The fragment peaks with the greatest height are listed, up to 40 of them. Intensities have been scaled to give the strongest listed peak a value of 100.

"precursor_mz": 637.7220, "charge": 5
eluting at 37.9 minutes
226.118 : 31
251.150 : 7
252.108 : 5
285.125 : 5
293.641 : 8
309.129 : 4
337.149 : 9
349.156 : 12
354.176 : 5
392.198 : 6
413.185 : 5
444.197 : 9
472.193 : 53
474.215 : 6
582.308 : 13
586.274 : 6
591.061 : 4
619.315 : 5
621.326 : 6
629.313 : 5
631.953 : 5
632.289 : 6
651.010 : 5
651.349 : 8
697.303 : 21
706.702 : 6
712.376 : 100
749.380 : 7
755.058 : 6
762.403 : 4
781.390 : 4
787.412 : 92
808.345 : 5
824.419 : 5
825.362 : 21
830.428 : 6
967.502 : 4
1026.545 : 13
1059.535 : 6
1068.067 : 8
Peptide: HNGYPQQPQPSPAQRPGPRYPPYTTPPR
Reliability: 0.90
Formula: C143H210N44O40
Monoisotopic mass: 3183.5751 Da
Mass error: -0.5 ppm
Bonds covered: 9 of 27
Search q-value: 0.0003
Precursor neutral mass: 3183.574 Da
Order taken from the database: H1-N2, P10-S11, P12-R28
Marked peaks: 226.118 is int PQ | 252.108 is b2 | 285.125 is b5++ | 309.129 is b3 | 349.156 is b6++ | 354.176 is int PQQ | 413.185 is b7++ | 444.197 is a4 | 472.193 is b4 | 651.010 is y17+++ | 651.349 is y17+++ isotope | 697.303 is b6 | 712.376 is y19+++ | 755.058 is y20+++ | 787.412 is y21+++ | 825.362 is b7 | 967.502 is y17-NH3++ | 1059.535 is y19-NH3++ | 1068.067 is y19++

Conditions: Sample origin: Mus musculus. Conditions of this sample: strain: NRAS-mutated mouse melanoma cells; material: cultured melanoma cells; medium: HAM F-12 with 10% fetal bovine serum; extract: anti-ARAF immunoprecipitation, on-bead tryptic digest. Protein cleavage by trypsin. The mass spectrometer used was Q Exactive HF-X, with HCD as the fragmentation method.